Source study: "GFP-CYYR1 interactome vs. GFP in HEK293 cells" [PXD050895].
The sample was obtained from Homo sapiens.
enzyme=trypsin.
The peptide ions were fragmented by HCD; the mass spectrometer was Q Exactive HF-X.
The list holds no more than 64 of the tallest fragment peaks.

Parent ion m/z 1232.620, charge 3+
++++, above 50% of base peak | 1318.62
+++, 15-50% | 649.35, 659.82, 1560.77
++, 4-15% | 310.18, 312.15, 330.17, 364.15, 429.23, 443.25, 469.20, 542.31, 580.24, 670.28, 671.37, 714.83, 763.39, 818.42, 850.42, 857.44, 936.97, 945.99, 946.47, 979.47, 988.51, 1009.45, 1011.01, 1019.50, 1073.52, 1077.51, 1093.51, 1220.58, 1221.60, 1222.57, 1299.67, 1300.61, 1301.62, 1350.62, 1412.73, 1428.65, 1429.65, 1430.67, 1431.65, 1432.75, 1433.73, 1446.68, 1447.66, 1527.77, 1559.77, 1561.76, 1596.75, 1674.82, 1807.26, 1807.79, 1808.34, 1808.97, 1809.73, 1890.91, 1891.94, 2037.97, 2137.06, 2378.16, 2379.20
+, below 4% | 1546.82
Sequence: LDTLVEFPIRDLDFSEFVIQPQNESNPELYK - 99%
Molecular formula: C169H255N39O54
Monoisotopic mass: 3694.8407 Da
Explained intensity: 75%
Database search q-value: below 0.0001
Source protein: Ubiquitin carboxyl-terminal hydrolase 11 (USP11, P51784)
Position in protein: 841-871
Residues whose order the peaks leave open: L1-T3, P8-D11, L12-D13, F14-E16, P27-L29, Y30-K31
Marked peaks:
- 1318.62: y11
- 649.35: y5
- 659.82: y11²⁺
- 1560.77: y13 13C
- 1429.65: y12-NH3
- 1446.68: y12
- 1559.77: y13
- 330.17: b3
- 850.42: y7
- 310.18: y2
- 1093.51: y9
- 1301.62: y11-NH3
- 1527.77: b13
- 945.99: b16²⁺
- 1221.60: y10
- 714.83: y12-H2O²⁺
- 2379.20: y20-H2O
- 1890.91: b16
- 443.25: b4
- 670.28: int PQNESN
- 936.97: b16-H2O²⁺
- 1019.50: b17²⁺
- 1428.65: y12-H2O
- 542.31: b5
- 763.39: y6
- 1674.82: y28-H2O²⁺
- 469.20: int PQNE
- 1299.67: b11
- 312.15: b3-H2O
- 818.42: b7
- 1300.61: y11-H2O
- 364.15: int FSE
- 2137.06: b18
- 979.47: y8
- 429.23: int DTLV
- 671.37: b6
- 1011.01: b17-NH3²⁺
- 2037.97: b17